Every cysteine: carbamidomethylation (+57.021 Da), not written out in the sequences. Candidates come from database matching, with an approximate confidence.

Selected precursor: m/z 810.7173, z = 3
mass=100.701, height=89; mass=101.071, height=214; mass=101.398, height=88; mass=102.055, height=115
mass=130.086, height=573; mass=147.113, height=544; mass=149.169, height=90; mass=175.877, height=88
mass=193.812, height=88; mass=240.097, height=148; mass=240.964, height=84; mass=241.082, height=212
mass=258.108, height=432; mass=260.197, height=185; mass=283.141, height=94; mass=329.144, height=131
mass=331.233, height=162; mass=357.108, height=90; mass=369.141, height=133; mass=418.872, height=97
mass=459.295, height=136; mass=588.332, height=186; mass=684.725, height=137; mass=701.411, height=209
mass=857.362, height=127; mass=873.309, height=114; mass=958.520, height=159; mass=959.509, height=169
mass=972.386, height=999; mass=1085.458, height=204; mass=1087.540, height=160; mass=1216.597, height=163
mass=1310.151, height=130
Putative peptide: VPGQGSSEDDLQEEEQIEQAIK isolated at M+1
Est. probability: 90%
Modified residues: none | Elemental formula: C100H161N27O43 | Theoretical neutral mass: 2428.1242 Da | Organism: Homo sapiens | Precursor neutral mass: 2429.130 Da (M+1 peak) | Order not shown by the fragments: V1-D9, E15-Q16
What each peak is: {"b10": 972.386, "y1-NH3": 130.086, "y1": 147.113, "internal QE": 258.108, "Imm-Q": 101.071, "y6": 701.411, "b11": 1085.458, "y5": 588.332, "y2": 260.197, "y10": 1216.597, "y3": 331.233, "y8": 958.520, "internal QE-H2O": 240.097, "y4": 459.295, "internal EQA": 329.144, "b9": 857.362, "Imm-E": 102.055, "internal PGQ": 283.141}

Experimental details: Derived from Homo sapiens. The sample: material: cerebrospinal fluid; method: label-free nanoLC-MS/MS, Q Exactive DDA Top12. MS/MS fragmentation: HCD.